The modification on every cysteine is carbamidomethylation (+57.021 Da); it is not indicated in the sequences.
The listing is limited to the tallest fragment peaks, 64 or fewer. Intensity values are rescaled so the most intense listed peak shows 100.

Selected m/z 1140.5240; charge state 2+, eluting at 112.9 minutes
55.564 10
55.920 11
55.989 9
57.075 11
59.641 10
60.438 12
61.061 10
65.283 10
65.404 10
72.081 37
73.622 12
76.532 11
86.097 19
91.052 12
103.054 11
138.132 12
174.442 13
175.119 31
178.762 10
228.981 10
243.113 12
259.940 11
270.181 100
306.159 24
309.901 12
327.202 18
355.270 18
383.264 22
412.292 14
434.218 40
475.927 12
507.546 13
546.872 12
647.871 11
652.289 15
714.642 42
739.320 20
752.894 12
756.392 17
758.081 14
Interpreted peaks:
- 175.12: y1
- 306.16: y2
- 434.22: y4
- 652.29: y6
- 739.32: y7
- 270.18: b3
- 383.26: b4
- 756.39: b9
- 355.27: a4
- 327.20: internal-GVLG
- 72.08: V immonium
- 86.10: L/I immonium
Best hit: IGVLGGSGDYSGAPYFSSMGAMR, probability 90%
Molecular formula: C99H150N26O32S2 | Monoisotopic mass: 2279.0351 Da | Error: -0.7 ppm | Share of listed intensity explained: 51% | Bonds covered: 8 of 22 | Taxon: Cryptococcus neoformans | Observed mass: 2279.033 Da | Residues the ladder does not order: I1-V3, G5-D9, Y10-F16, S18-M19, G20-A21

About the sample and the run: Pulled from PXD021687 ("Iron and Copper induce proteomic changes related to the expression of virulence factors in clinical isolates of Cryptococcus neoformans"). Source organism: Cryptococcus neoformans VNI. The sample: strain: clinical isolate 2807 (VNI); material: cytoplasmic protein extract of yeast cells; medium: minimal medium. Digestion protease: trypsin. The experiment used Q Exactive HF as its mass spectrometer.